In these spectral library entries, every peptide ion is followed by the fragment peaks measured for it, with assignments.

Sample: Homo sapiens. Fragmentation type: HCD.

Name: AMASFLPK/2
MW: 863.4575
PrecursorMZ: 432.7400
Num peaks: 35
110.072 2
115.087 2
120.081 12 Imm-F
127.087 100
129.103 8 y1-H2O
130.069 2
130.087 3 y1-NH3
147.113 8 y1
155.082 2
159.077 2 AS internal
175.091 79 a2
177.087 2
186.059 2
203.085 29 b2
207.113 2 SF-CO internal
208.954 2
210.951 4
226.156 13 y2-H2O
235.108 4 SF internal
244.166 95 y2
274.123 2 b3
288.135 26 ASF-H2O internal
306.146 18 ASF internal
348.192 2 SFL internal
357.250 9 y3
373.218 1
391.235 5
397.218 1 y7²⁺
419.178 1
419.230 5 ASFL internal
504.320 5 y4
591.352 22 y5
644.376 5 y6-H2O
662.389 84 y6
793.429 7 y7
Assignment confidence: good, 90%

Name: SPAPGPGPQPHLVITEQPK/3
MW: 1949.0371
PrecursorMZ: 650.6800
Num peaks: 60
110.071 6 Imm-H
116.071 2
120.081 5
129.102 6 y1-H2O
133.116 2
136.075 4
141.102 3 PA-CO internal
143.492 2
147.112 3 y1
149.347 2
155.081 8 PG internal
157.088 2
157.097 35 a2
169.097 7 PA internal
175.119 3
185.092 77 b2
185.165 5
190.379 3
207.123 4 PH-CO internal
225.651 3
226.153 5 y2-H2O
235.118 4 PH internal
238.118 19 b3-H2O
244.165 50 y2
256.128 44 b3
349.926 3
355.196 4 y3-NH3
359.028 14
361.143 4
380.194 5 PGPQ internal
384.691 6
415.046 4
441.735 4
496.191 4
512.250 8 b11²⁺
514.287 21
514.621 29
534.264 7 PGPGPQ internal
565.646 57 y16³⁺
581.334 20 y10²⁺
589.322 18 y17³⁺
589.993 5
602.314 14 y5
677.475 5
693.882 7 y12²⁺
694.392 14
697.875 4
715.400 25 y6
722.395 8 y13²⁺
726.386 6
762.417 4 y14-NH3²⁺
770.924 39 y14²⁺
799.435 46 y15²⁺
814.467 19 y7
847.962 100 y16²⁺
883.471 7 y17²⁺
927.549 17 y8
1161.661 8 y10
1451.785 17
1452.766 15
Assignment confidence: good, 90%